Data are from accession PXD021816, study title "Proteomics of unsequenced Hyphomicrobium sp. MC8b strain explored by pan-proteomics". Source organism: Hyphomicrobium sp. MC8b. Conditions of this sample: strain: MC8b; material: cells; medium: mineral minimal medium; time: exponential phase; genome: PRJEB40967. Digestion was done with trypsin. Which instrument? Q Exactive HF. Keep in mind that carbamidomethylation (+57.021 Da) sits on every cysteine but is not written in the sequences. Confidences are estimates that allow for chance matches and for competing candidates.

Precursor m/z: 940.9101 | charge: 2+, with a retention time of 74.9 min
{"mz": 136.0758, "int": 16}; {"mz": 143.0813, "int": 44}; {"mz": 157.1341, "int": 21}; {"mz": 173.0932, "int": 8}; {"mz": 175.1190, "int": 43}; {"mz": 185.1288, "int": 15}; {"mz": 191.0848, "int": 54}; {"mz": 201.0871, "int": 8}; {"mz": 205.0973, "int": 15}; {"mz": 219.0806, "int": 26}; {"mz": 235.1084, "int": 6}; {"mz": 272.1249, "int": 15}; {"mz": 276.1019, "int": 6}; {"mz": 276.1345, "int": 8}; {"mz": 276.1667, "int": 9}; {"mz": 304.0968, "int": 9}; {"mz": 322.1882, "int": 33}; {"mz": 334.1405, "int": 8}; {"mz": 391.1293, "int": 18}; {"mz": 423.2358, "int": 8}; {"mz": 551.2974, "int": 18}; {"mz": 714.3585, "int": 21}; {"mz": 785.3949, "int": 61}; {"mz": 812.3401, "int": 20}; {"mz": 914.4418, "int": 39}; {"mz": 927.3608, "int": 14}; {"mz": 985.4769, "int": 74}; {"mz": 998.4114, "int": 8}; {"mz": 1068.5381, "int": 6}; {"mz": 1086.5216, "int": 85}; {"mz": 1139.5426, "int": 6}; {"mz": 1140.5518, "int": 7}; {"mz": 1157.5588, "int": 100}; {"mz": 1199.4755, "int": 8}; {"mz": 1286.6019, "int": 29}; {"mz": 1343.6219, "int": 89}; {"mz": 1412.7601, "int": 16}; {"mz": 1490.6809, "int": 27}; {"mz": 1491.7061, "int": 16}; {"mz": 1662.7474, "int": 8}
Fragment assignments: {"y1 +R": 175.1190, "y2 +T": 276.1667, "y3 +F": 423.2358, "y4 +Q": 551.2974, "y5 +Y": 714.3585, "y6 +A": 785.3949, "y7 +E": 914.4418, "y8 +A": 985.4769, "y9 +T": 1086.5216, "y10 +A": 1157.5588, "y11 +E": 1286.6019, "y12 +G": 1343.6219, "y13 +F": 1490.6809, "y15 +GD": 1662.7474, "b2 +SM": 219.0806, "b3 +G": 276.1019, "b4 +D": 391.1293, "y10-H2O": 1139.5426, "a2": 191.0848, "int. AT": 173.0932, "int. EA": 201.0871, "int. FG": 205.0973, "int. AY": 235.1084, "int. AEA": 272.1249, "int. QF": 276.1345, "int. MGD": 304.0968, "int. FGE": 334.1405, "imm. Y": 136.0758, "y10-H2O 13C": 1140.5518}
Possible sequences:
1) SMGDFGEATAEAYQFTR [0.99]
Formula: C81H117N21O29S; Intensity explained: 80%; Protein: Beta-ketothiolase (SAMN04488557_3008, A0A1I7NR35); Position in protein: 159-175; Residues whose order the peaks leave open: S1-M2